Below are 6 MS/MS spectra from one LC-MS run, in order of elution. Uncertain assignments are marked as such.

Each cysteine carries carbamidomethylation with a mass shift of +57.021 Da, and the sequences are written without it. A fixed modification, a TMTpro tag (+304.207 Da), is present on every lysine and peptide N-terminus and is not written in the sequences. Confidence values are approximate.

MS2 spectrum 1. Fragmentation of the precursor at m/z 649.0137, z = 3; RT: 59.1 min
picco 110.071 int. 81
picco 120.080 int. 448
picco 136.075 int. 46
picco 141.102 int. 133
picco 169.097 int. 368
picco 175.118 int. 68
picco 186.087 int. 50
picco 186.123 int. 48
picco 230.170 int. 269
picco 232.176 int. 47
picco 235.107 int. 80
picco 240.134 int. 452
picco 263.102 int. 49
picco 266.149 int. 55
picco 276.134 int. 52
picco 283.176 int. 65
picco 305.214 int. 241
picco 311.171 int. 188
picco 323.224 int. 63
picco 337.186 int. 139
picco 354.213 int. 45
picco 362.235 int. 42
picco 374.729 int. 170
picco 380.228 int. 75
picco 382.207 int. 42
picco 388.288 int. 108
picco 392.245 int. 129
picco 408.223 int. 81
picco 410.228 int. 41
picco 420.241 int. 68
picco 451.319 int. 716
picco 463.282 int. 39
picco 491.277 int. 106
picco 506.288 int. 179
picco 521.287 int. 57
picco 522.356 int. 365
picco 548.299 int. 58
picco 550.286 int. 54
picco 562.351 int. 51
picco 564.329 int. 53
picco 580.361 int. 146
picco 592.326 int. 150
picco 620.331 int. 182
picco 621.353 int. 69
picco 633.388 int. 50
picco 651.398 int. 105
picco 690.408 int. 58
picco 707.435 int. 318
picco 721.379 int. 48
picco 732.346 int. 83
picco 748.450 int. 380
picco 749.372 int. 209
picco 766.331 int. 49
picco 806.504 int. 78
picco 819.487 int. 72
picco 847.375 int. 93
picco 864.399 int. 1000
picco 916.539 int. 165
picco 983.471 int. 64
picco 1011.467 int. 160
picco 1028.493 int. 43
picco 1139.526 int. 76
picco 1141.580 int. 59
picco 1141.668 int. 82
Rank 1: SNNEDFQVGQAK
Certainty: 0.99
Modifications: only the fixed ones
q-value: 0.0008
What each peak is:
mz,ion
864.399,b5
451.319,y1
120.080,F immonium
522.356,y2
707.435,y4
305.214,intact tag
749.372,b4
620.331,b3
506.288,b2
1011.467,b6
392.245,b1
847.375,b5-NH3
732.346,b4-NH3
235.107,internal DF-CO
806.504,y5
1139.526,b7
983.471,a6
690.408,y4-NH3
276.134,internal FQ
186.087,internal GQ
633.388,y3-NH3
263.102,internal DF
721.379,a4

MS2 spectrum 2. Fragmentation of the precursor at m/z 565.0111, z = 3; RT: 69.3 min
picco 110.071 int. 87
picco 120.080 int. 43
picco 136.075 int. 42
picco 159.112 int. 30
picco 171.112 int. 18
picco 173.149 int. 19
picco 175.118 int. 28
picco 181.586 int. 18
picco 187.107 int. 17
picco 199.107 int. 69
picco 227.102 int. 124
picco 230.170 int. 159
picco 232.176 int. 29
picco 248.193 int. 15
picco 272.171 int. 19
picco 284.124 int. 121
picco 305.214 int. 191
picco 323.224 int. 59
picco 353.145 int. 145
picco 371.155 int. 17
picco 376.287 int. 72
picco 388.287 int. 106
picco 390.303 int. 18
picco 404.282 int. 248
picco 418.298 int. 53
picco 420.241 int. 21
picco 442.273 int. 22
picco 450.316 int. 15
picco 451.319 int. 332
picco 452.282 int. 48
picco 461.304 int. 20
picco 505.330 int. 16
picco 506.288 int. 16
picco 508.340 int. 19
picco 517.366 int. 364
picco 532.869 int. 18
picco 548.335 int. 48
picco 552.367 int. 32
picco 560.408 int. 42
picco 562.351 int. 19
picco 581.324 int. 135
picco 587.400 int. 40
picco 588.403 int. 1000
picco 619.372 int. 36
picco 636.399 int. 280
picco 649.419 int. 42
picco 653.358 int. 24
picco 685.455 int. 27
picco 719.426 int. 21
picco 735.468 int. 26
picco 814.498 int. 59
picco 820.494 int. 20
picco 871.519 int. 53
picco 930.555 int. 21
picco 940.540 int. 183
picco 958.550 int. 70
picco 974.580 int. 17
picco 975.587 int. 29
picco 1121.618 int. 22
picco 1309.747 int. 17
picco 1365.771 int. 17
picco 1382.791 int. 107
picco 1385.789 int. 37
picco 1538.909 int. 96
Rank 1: VLAPEGSVANK
Certainty: 0.99
Modifications: only the fixed ones
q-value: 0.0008
What each peak is:
mz,ion
588.403,b3
517.366,b2
451.319,y1
636.399,y3
404.282,b1
305.214,intact tag
940.540,b7-H2O
227.102,internal PE
284.124,internal PEG
376.287,a1
958.550,b7
199.107,internal PE-CO
814.498,b5
871.519,b6
548.335,y2-NH3
560.408,a3
619.372,y3-NH3
159.112,internal SV-CO
685.455,b4
735.468,y4
930.555,a7
171.112,internal VA
187.107,internal SV
371.155,internal PEGS

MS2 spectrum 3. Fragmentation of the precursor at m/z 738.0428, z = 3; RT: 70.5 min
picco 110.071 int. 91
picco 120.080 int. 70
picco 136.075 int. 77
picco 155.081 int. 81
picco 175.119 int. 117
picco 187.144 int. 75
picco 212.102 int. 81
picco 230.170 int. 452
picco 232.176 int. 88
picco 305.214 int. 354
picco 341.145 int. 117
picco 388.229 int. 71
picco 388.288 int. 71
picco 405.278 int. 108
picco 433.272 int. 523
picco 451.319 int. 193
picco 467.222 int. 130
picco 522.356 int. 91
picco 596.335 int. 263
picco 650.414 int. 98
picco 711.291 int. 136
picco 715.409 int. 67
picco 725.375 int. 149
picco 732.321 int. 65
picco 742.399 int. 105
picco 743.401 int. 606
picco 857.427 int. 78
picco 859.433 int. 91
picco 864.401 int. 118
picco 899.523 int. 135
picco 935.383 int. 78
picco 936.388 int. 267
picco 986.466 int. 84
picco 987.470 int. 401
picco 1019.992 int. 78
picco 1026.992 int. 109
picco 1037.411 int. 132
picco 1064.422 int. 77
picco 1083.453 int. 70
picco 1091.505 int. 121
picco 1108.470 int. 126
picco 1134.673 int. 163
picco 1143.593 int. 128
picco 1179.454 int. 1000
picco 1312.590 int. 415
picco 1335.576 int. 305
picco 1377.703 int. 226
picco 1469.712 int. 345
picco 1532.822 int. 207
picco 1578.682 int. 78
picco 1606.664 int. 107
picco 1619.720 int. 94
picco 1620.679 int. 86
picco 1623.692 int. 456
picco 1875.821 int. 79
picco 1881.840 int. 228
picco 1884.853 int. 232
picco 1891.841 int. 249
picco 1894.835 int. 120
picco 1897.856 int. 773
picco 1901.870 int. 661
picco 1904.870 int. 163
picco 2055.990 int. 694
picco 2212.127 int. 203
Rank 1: QYFPNDEDQVGAAK, carrying a sodium ion in place of a proton (+21.982 Da) at an undetermined site
Certainty: 0.90
What each peak is:
mz,ion
743.401,b3
433.272,b1
305.214,intact tag
1469.712,y11
1335.576,b8
596.335,b2
451.319,y1
1091.505,b6
405.278,a1
650.414,y4
1619.720,b11
522.356,y2
136.075,Y immonium
120.080,F immonium
715.409,a3

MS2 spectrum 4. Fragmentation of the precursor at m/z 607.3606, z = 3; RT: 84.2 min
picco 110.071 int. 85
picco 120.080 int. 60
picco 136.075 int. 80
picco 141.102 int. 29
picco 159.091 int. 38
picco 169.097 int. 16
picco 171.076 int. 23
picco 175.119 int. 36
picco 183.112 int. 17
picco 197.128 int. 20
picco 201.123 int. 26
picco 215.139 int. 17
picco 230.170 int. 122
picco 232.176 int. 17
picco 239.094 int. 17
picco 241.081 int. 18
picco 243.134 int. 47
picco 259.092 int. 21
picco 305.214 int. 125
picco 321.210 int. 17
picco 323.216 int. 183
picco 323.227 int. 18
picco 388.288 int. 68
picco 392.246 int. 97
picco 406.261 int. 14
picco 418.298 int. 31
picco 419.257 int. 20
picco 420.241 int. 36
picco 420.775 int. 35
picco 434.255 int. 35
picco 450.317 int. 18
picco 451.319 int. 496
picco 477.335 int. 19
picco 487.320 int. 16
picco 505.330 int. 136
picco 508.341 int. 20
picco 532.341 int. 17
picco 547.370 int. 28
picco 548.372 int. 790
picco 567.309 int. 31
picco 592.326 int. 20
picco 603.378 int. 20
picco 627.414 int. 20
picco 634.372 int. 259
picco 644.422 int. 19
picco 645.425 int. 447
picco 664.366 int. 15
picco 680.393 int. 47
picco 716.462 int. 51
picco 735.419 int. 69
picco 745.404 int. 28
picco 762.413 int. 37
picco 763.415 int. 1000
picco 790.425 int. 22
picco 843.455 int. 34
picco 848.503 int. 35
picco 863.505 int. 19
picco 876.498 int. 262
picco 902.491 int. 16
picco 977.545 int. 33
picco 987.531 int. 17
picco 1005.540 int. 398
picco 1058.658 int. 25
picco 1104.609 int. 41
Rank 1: SIEEIEVAPPK
Certainty: 0.99
Modifications: only the fixed ones
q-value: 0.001
What each peak is:
mz,ion
763.415,b4
548.372,y2
451.319,y1
645.425,y3
1005.540,b6
876.498,b5
634.372,b3
323.216,y3 2+
505.330,b2
305.214,intact tag
392.246,b1
735.419,a4
716.462,y4
243.134,internal IE
1104.609,b7
848.503,a5
977.545,a6
141.102,internal AP-CO
745.404,b4-H2O
259.092,internal EE
627.414,y3-H2O
477.335,a2
241.081,internal EE-H2O
987.531,b6-H2O
215.139,internal IE-CO
169.097,internal AP
487.320,b2-H2O

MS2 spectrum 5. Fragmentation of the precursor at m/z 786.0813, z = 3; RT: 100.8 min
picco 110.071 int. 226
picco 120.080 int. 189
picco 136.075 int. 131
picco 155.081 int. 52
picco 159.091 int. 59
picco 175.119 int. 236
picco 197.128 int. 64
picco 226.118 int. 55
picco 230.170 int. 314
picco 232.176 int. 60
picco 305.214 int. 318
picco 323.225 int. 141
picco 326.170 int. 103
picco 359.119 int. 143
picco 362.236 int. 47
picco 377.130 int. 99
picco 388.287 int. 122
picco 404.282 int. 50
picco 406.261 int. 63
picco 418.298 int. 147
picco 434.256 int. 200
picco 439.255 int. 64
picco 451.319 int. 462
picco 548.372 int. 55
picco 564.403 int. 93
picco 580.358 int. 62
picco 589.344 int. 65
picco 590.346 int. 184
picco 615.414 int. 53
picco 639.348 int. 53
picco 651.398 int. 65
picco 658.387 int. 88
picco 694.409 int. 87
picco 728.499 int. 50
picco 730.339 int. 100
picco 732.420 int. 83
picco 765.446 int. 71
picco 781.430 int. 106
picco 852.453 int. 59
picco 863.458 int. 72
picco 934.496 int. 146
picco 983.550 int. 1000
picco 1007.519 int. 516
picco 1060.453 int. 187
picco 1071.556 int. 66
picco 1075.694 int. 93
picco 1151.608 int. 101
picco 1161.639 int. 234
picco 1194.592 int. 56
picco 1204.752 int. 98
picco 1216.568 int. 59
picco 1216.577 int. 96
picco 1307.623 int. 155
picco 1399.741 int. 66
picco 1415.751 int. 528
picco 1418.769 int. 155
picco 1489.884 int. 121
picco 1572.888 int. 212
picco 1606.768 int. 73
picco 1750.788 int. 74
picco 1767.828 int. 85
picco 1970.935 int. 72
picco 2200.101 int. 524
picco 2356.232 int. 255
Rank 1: EFLAEGQDVGSFVAEK and a sodium ion in place of a proton (+21.982 Da), position not fixed by the fragments
Certainty: 0.40
Also possible: something else (0.60)
What each peak is:
mz,ion
451.319,y1
305.214,intact tag
2356.232,precursor
434.256,b1
120.080,F immonium
1216.577,b8
694.409,b3
1606.768,b12
765.446,b4
651.398,y3
406.261,a1
580.358,y2

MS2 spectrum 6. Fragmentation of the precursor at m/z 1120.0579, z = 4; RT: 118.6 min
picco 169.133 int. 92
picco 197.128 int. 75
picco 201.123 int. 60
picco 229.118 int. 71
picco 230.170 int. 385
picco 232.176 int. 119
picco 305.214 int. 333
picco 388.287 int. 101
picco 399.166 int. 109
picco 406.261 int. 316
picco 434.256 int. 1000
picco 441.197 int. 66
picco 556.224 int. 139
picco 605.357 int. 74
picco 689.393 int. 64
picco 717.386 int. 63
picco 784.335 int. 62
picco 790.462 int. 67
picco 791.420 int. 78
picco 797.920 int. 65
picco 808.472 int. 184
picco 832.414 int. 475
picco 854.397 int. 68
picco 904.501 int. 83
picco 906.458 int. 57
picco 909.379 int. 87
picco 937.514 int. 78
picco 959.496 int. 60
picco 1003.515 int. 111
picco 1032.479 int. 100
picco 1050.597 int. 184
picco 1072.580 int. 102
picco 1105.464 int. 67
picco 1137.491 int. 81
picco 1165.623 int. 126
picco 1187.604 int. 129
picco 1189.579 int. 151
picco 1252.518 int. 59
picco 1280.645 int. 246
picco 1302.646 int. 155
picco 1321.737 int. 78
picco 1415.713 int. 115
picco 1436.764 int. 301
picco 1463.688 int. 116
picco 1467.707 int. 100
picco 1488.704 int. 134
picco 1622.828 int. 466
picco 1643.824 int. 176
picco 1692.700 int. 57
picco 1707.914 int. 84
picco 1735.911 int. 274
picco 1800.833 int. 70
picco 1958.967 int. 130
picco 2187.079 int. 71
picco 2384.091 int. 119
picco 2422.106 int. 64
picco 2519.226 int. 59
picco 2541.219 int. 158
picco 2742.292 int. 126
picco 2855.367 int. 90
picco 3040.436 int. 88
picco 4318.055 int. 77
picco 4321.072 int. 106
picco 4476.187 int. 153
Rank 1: EPWDGKDGELPVEDDIDLSDVELDDLEKDEL + a sodium ion in place of a proton (+21.982 Da) (site open)
Certainty: 0.90
What each peak is:
mz,ion
434.256,b1
832.414,b4
1622.828,b9
305.214,intact tag
406.261,a1
1436.764,b7
1735.911,b10
1050.597,y6
808.472,y4
1643.824,y11
556.224,internal PVEDD
1958.967,y14
1187.604,y7
2742.292,y21
1415.713,y9
1003.515,internal PWDGKD
399.166,internal PWD
169.133,internal PV-CO
2855.367,y22
1707.914,a10
937.514,y5
1321.737,b6
197.128,internal PV
605.357,internal DGK
229.118,internal VE
2187.079,y16
790.462,y4-H2O
441.197,internal PVED
689.393,a3
717.386,b3
201.123,internal LS
2519.226,b17

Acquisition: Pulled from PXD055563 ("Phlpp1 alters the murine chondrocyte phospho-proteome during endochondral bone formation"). Organism(s): Mus musculus. Conditions of this sample: material: chondrocytes; extract: total protein (unenriched); fraction: 10. Digestion: trypsin. Acquisition instrument: Orbitrap Fusion Lumos.